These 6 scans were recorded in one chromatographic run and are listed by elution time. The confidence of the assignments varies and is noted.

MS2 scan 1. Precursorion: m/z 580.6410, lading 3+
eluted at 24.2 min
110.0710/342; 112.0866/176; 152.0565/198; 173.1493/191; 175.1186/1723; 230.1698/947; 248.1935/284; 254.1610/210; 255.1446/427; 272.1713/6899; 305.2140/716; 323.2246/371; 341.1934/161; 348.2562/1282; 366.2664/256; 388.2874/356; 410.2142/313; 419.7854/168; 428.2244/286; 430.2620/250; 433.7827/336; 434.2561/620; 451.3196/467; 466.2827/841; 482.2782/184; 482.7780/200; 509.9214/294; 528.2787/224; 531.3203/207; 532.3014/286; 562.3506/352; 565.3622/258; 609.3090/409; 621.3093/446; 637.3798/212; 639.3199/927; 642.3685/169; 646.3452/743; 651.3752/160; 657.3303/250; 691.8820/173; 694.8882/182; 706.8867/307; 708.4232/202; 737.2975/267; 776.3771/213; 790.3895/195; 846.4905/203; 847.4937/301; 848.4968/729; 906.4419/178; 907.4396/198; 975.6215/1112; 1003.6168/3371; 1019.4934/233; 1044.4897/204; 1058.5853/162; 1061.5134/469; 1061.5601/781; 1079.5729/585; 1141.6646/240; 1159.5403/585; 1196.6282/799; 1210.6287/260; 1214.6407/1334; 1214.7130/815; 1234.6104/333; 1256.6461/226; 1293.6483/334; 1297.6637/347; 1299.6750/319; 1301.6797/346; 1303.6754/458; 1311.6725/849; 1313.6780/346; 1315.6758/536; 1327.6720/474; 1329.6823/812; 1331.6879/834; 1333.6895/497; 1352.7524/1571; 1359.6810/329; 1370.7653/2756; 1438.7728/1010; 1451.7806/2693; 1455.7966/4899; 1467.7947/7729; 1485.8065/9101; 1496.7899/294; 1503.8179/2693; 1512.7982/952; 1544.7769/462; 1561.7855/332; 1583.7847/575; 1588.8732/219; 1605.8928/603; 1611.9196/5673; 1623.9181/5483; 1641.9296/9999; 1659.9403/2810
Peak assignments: imm H (110.0710) | imm R-NH3 (112.0866) | y1 (175.1186) | y2-H2O (254.1610) | y2-NH3 (255.1446) | y2 (272.1713) | intact tag (305.2140) | y3-H3PO4 (341.1934) | y4-H3PO4 (428.2244) | b2²⁺ (433.7827) | b1 (434.2561) | y6-H3PO4 (639.3199) | b6-H2O²⁺ (642.3685) | b6²⁺ (651.3752) | y6 (737.2975) | y7-H3PO4 (776.3771) | a3 (975.6215) | b3 (1003.6168) | b5 (1214.7130) | b7-H3PO4 (1370.7653)
Sequence: [TMTpro]-EK[TMTpro]HPNSS[Phospho]PR
Est. probability: 0.98
PTMs: a TMTpro tag on the N-terminus, a TMTpro tag on K2 and phosphorylation on S7 | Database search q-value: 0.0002 | Protein match: AT-rich interactive domain-containing protein 4A (Arid4a, F8VPQ2) | Observed mass: 1738.901 Da

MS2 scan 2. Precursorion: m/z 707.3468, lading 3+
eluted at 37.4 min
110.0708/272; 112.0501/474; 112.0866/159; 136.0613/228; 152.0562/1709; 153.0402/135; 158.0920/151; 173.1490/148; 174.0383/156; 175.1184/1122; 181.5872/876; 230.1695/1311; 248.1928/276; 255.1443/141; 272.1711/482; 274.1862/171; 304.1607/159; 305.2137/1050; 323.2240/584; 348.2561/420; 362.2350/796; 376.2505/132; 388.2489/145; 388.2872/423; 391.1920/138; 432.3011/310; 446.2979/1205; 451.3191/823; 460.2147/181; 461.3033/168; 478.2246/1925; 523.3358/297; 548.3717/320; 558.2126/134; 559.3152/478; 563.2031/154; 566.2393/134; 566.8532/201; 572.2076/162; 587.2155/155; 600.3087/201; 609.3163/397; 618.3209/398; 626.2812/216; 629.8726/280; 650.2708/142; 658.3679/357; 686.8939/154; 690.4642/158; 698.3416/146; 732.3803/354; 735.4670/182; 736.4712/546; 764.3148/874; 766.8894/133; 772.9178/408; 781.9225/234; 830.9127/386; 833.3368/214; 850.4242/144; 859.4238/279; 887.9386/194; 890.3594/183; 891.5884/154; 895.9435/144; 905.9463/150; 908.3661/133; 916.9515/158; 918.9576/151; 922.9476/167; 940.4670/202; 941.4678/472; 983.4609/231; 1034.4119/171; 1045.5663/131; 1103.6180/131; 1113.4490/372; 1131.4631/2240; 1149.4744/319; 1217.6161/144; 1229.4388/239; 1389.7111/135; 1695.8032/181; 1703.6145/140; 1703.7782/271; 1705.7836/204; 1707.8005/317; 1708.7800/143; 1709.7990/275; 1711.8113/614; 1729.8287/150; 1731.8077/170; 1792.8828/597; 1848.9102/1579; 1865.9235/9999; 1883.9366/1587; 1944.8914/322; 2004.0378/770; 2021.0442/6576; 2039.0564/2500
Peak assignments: imm R-NH3 (112.0866) | y1-NH3 (158.0920) | y1 (175.1184) | y2 (304.1607) | intact tag (305.2137) | b1 (362.2350) | y3 (391.1920) | b3²⁺ (446.2979) | y4-H2O (460.2147) | y4 (478.2246) | b5²⁺ (523.3358) | y13-H3PO4²⁺ (566.2393) | b6²⁺ (566.8532) | b8-H3PO4²⁺ (629.8726) | y6 (650.2708) | b10-H3PO4²⁺ (686.8939) | y8 (764.3148) | b12-H3PO4²⁺ (772.9178) | y15-H3PO4²⁺ (830.9127) | y9-H3PO4 (833.3368) | y10-H3PO4 (890.3594) | b3 (891.5884) | y12-H3PO4 (1034.4119) | y13-H3PO4 (1131.4631) | y13 (1229.4388) | b13-H2O (1711.8113) | b13 (1729.8287)
Sequence: [TMTpro]-GPK[TMTpro]PGSGS[Phospho]GGGDSSER
Est. probability: 0.70
Competing matches: [TMTpro]-GPK[TMTpro]PGS[Phospho]GSGGGDSSER (confidence 0.30)
The doubt is over which residue is modified.
Protein match: Protein FAM83H (Fam83h, Q148V8) | Observed mass: 2119.019 Da

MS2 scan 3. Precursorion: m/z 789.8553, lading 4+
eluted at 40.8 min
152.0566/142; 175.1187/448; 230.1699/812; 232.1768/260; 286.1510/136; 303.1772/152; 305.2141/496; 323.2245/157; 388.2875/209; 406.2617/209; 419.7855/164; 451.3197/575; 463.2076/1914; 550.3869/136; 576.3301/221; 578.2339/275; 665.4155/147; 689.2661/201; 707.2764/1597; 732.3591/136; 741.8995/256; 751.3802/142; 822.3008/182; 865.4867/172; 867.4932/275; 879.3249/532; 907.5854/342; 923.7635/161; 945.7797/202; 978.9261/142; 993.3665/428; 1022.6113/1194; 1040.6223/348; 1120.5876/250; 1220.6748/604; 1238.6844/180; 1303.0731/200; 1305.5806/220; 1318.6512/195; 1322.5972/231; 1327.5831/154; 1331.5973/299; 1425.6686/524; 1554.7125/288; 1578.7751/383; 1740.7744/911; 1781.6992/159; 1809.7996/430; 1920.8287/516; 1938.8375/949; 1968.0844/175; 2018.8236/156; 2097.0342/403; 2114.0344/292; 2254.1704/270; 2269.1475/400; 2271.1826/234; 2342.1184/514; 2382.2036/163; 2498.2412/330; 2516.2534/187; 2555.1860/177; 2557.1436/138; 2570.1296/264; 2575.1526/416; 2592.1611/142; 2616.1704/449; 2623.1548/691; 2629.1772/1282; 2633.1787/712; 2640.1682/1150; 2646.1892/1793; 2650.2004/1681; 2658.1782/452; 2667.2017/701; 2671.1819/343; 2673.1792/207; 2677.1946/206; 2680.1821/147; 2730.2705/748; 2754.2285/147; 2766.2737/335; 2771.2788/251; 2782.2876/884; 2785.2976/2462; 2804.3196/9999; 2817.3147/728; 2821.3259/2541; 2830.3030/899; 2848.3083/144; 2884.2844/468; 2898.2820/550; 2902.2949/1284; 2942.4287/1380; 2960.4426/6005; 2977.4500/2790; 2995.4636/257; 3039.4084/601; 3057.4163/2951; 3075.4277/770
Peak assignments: y1 (175.1187) | y2-NH3 (286.1510) | y2 (303.1772) | intact tag (305.2141) | b1 (406.2617) | b2²⁺ (419.7855) | y3 (463.2076) | b5-H3PO4²⁺ (576.3301) | y4 (578.2339) | y5-H2O (689.2661) | y5 (707.2764) | y6 (822.3008) | y7 (879.3249) | b3-H3PO4 (907.5854) | y8 (993.3665) | b4-H3PO4 (1022.6113) | b4 (1120.5876) | b6-H3PO4 (1318.6512) | y9 (1425.6686) | y10 (1554.7125) | y12 (1740.7744) | y13-H3PO4 (1809.7996) | y14-H3PO4 (1938.8375) | b17-H3PO4 (2884.2844)
Sequence: [TMTpro]-TK[TMTpro]S[Phospho]DES[Phospho]GEEK[TMTpro]NGDEDC[Carbamidomethyl]QR
Est. probability: 0.98
PTMs: a TMTpro tag on the N-terminus, a TMTpro tag on K2, phosphorylation on S3, phosphorylation on S6, a TMTpro tag on K10 and carbamidomethylation on C16 | Protein match: La-related protein 1 (Larp1, Q6ZQ58) | Observed mass: 3155.392 Da

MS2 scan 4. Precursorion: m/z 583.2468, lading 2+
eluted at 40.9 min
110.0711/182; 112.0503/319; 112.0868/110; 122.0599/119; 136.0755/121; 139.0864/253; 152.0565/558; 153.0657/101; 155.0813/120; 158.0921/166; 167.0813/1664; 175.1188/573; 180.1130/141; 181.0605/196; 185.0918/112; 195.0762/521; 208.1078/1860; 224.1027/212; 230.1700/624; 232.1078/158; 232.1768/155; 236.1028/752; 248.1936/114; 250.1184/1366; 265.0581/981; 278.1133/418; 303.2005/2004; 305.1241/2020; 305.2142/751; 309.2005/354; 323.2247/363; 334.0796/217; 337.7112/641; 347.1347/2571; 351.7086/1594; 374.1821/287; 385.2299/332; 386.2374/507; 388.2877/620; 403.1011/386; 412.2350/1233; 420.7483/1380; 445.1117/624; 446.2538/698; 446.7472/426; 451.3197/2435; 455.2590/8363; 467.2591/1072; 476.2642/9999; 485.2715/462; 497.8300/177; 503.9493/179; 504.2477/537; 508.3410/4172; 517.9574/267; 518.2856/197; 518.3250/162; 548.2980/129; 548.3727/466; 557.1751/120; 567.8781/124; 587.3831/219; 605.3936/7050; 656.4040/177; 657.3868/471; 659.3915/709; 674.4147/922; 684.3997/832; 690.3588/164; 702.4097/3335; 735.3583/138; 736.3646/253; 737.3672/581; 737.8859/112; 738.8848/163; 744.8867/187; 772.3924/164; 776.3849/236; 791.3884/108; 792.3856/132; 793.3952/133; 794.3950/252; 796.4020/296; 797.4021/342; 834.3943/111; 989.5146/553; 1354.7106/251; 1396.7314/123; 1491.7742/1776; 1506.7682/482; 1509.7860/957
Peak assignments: intact tag (305.2142) | y4-H3PO4²⁺ (337.7112) | y5-H3PO4²⁺ (386.2374) | y1 (451.3197) | y2 (508.3410) | y3-H2O (587.3831) | y3 (605.3936) | y4-H3PO4 (674.4147) | y4 (772.3924)
Sequence: [Acetyl]-SS[Phospho]PS[Phospho]PGK[TMTpro]
Est. probability: 0.85
Competing matches: [Acetyl]-S[Phospho]SPS[Phospho]PGK[TMTpro] (confidence 0.10)
The doubt is over which residue is modified.
PTMs: acetylation on the N-terminus, phosphorylation on S2, phosphorylation on S4 and a TMTpro tag on K7 | Protein match: Ubiquitin-conjugating enzyme E2 H (Ube2h, P62257) | Observed mass: 1164.479 Da

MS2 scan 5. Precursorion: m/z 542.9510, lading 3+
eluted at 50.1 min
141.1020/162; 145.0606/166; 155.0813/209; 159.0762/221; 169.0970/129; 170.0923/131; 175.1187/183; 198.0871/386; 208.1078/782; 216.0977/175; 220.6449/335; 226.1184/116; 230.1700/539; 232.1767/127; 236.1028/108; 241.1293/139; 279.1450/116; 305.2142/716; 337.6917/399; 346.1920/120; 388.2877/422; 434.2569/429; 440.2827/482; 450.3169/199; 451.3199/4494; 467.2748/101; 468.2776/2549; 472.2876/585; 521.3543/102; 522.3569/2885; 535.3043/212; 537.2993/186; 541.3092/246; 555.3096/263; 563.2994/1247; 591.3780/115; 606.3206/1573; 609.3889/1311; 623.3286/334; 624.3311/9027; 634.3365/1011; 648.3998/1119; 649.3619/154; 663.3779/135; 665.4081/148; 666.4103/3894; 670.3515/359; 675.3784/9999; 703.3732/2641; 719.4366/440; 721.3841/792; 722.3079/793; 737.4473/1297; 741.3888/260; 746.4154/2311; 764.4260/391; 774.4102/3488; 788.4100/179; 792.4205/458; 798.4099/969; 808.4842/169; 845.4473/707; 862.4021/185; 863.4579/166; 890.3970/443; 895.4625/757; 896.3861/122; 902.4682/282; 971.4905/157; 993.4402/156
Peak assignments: internal-PA-CO (141.1020) | internal-GS (145.0606) | internal-SA (159.0762) | internal-PA (169.0970) | internal-AGS-H2O (198.0871) | internal-AGS (216.0977) | intact tag (305.2142) | a1 (440.2827) | y1 (451.3199) | b1 (468.2776) | y2 (522.3569) | b2-H2O (537.2993) | b2 (555.3096) | y3-H2O (591.3780) | y3 (609.3889) | b3-H3PO4 (624.3311) | y4-H2O (648.3998) | y4 (666.4103) | y5-H2O (719.4366) | b4-H3PO4 (721.3841) | b3 (722.3079) | y5 (737.4473) | b5-H3PO4 (792.4205) | y6 (808.4842) | a5 (862.4021) | b6-H3PO4 (863.4579) | b5 (890.3970)
Sequence: [TMTpro]-YSS[Phospho]PAAGSAK[TMTpro]
Est. probability: 0.98
PTMs: a TMTpro tag on the N-terminus, phosphorylation on S3 and a TMTpro tag on K10 | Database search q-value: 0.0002 | Protein match: Retinoblastoma-like protein 1 (Rbl1, Q64701) | Observed mass: 1625.831 Da

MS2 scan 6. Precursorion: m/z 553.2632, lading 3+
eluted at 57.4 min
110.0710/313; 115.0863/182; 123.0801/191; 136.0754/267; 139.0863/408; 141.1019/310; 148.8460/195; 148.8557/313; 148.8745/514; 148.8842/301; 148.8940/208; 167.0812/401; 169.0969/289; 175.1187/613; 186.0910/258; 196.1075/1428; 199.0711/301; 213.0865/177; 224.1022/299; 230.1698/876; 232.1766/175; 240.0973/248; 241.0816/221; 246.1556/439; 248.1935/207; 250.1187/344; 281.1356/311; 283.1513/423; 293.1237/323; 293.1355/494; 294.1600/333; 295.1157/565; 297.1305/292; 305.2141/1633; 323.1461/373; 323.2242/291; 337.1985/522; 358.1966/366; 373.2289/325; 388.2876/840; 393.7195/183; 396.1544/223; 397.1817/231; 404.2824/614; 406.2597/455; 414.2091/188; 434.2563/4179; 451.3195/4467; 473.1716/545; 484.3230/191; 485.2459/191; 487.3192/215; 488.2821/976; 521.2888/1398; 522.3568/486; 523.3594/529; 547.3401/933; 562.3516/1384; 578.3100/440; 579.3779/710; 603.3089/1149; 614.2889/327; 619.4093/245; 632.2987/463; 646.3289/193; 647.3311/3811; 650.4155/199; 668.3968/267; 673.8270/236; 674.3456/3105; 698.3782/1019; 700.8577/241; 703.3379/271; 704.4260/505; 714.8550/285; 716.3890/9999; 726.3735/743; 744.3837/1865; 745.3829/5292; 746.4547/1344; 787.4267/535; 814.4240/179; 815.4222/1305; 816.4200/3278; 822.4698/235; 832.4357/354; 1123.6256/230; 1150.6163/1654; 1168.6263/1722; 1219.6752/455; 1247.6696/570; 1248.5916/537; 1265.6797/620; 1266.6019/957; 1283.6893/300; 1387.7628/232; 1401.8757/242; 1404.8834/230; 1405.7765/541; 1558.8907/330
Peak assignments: intact tag (305.2141) | a1 (406.2597) | internal-AADR (414.2091) | b1 (434.2563) | y4 (488.2821) | b2 (521.2888) | b3 (578.3100) | y5 (603.3089) | b4-H3PO4 (647.3311) | y6 (674.3456) | b12-H3PO4²⁺ (714.8550) | b5-H3PO4 (744.3837) | y7 (745.3829) | b6-H3PO4 (815.4222) | y8 (816.4200)
Sequence: [TMTpro]-ESGS[Phospho]PAAADRAEL
Est. probability: 0.99
PTMs: a TMTpro tag on the N-terminus and phosphorylation on S4 | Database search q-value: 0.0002 | Protein match: Methionine-R-sulfoxide reductase B3, mitochondrial (Msrb3, Q8BU85) | Observed mass: 1656.768 Da

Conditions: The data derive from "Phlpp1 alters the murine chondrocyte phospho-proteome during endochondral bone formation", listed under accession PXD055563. Origin (species): Mus musculus. The sample: material: chondrocytes; extract: phosphopeptide enriched (Fe-NTA); fraction: 11. The peptides result from digestion with trypsin. The experiment used Orbitrap Fusion Lumos as its mass spectrometer.